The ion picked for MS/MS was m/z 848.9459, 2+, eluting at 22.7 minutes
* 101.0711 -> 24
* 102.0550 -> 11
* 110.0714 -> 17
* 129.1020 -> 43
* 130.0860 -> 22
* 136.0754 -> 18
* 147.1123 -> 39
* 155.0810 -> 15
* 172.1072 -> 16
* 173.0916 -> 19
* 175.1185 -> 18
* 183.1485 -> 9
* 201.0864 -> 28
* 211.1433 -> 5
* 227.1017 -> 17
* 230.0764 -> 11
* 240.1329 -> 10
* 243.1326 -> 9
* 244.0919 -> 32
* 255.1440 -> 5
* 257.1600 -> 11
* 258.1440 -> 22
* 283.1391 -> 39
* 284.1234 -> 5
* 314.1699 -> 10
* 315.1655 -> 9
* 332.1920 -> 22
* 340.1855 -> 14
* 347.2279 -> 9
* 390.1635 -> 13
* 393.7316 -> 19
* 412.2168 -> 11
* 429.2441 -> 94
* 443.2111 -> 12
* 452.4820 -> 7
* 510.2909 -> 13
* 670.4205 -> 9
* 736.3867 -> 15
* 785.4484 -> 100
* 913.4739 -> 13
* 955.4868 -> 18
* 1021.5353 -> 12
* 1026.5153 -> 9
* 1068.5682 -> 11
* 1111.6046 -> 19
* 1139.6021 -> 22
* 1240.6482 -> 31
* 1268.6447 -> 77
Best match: AELEIQRDALEPGQK - confident, 99%
Modified residues: none | Elemental formula: C72H121N21O26 | Calculated monoisotopic mass: 1695.8792 Da | Mass error: -1.1 ppm | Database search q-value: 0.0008 | Protein: Adenine phosphoribosyltransferase (APRT, F6RHD5) | Position in protein: 112-126 | Species: Equus caballus | Precursor neutral mass: 1695.877 Da | Order not shown by the fragments: A1-E2, I5-D8, G13-Q14
Peaks accounted for: y4 at 429.2441, b11 at 1268.6447, y1-H2O at 129.1020, y1 at 147.1123, internal PGQ at 283.1391, a11 at 1240.6482, b2 at 201.0864, imm. Q at 101.0711, b10 at 1139.6021, y1-NH3 at 130.0860, y3 at 332.1920, y2-NH3 at 258.1440, a10 at 1111.6046, a2 at 173.0916, b8 at 955.4868, internal EP at 227.1017, internal PG at 155.0810, internal LEP at 340.1855, b4 at 443.2111, y4-NH3 at 412.2168, y2-H2O at 257.1600, imm. E at 102.0550, b3 at 314.1699, b9 at 1026.5153, internal EL at 243.1326, y3-NH3 at 315.1655, internal EPG at 284.1234

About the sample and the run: The sample was prepared from Equus caballus. Recorded for this sample: material: synovial fluid; extract: ProteoMiner depleted. Protease for the digest: trypsin. MS/MS acquired on Q Exactive.